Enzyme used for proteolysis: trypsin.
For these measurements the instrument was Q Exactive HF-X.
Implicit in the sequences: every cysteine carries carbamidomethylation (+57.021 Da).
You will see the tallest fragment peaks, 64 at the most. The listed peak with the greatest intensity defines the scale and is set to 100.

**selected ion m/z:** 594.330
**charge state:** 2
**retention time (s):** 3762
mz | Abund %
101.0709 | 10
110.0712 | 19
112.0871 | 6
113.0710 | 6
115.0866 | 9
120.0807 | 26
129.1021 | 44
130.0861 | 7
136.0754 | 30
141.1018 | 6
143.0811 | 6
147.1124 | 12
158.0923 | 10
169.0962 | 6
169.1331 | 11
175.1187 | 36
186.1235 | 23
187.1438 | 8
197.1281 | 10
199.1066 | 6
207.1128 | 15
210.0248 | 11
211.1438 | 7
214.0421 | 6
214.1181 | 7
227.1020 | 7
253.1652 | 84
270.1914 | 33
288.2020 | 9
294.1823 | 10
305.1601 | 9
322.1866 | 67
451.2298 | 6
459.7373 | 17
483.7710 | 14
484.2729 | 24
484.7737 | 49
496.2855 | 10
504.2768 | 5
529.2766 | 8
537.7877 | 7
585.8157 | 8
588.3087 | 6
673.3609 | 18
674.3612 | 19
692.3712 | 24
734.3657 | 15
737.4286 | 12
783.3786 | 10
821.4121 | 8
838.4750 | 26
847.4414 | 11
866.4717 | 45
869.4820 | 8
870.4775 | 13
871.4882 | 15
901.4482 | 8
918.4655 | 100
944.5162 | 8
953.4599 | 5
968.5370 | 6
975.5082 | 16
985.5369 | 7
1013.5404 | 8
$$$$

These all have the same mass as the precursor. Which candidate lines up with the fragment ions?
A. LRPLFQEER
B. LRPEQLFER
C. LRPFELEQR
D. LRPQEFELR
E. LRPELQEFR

Option E.

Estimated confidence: very high, 99%
Peak assignments: 101.0709 Q immonium | 112.0871 R-NH3 immonium | 120.0807 F immonium | 158.0923 y1-NH3 | 175.1187 y1 | 199.1066 internal PE-CO | 227.1020 internal PE | 253.1652 b2-NH3 | 270.1914 b2 | 305.1601 y2-NH3 | 322.1866 y2 | 451.2298 y3 | 459.7373 y7++ | 496.2855 b4 | 529.2766 y8-NH3++ | 537.7877 y8++ | 585.8157 precursor-NH3++ | 674.3612 y5-H2O | 692.3712 y5 | 737.4286 b6 | 821.4121 y6 | 838.4750 a7 | 866.4717 b7 | 901.4482 y7-NH3 | 918.4655 y7 | 1013.5404 b8